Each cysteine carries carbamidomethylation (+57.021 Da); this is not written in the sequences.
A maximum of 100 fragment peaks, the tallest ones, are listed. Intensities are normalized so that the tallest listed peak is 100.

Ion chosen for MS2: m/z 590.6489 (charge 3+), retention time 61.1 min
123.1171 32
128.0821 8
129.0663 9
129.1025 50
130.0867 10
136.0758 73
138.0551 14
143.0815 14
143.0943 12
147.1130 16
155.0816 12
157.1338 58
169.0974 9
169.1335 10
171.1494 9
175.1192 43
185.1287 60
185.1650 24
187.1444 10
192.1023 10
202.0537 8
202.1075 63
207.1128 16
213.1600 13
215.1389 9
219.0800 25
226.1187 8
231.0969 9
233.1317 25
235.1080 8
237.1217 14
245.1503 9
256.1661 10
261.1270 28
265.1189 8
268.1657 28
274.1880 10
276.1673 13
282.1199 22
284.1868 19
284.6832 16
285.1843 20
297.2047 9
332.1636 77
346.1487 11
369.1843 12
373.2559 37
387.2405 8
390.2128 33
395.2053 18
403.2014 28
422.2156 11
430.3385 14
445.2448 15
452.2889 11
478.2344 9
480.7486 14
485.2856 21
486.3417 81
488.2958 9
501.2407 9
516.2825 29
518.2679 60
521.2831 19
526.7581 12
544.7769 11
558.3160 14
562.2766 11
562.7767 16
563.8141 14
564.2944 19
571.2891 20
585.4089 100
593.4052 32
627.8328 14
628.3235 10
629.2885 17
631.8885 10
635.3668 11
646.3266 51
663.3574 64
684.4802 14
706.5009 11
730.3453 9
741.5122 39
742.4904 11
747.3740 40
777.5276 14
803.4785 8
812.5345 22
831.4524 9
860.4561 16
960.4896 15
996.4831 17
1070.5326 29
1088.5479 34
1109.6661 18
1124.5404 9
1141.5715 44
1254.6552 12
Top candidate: IAM(+15.99)LAIAGH(+15.99)LTQQNTR
Match probability: 75%
Could also be: anything else 25%
Neutral mass: 1768.925 Da
Fragment assignments:
  157.1338 a2+
  175.1192 y1+
  185.1287 b2+
  256.1661 AIA internal
  268.1657 b3-CH4SO+
  276.1673 y2+
  282.1199 AGH(+15.99) internal
  332.1636 b3+
  390.2128 y3+
  395.2053 IAGH(+15.99) internal
  403.2014 AM(+15.99)LA internal
  422.2156 y7-NH3++
  445.2448 b4+
  452.2889 b5-CH4SO+
  501.2407 y4-NH3+
  516.2825 b5+
  518.2679 y4+
  562.7767 y10-NH3++
  571.2891 y10++
  627.8328 y11++
  646.3266 y5+
  730.3453 y6-NH3+
  747.3740 y6+
  860.4561 y7+
  996.4831 y8-NH3+
  1070.5326 y9+
  1124.5404 y10-NH3+
  1141.5715 y10+
  1254.6552 y11+

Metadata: Organism(s): Ectocarpus siliculosus. Recorded for this sample: strain: Ec32; material: histones from isolated nuclei; extract: acid-extracted histones, SDS-PAGE gel band, protease digest. Digestion was done with trypsin. For these measurements the instrument was Q Exactive HF-X and fragmentation was done by HCD.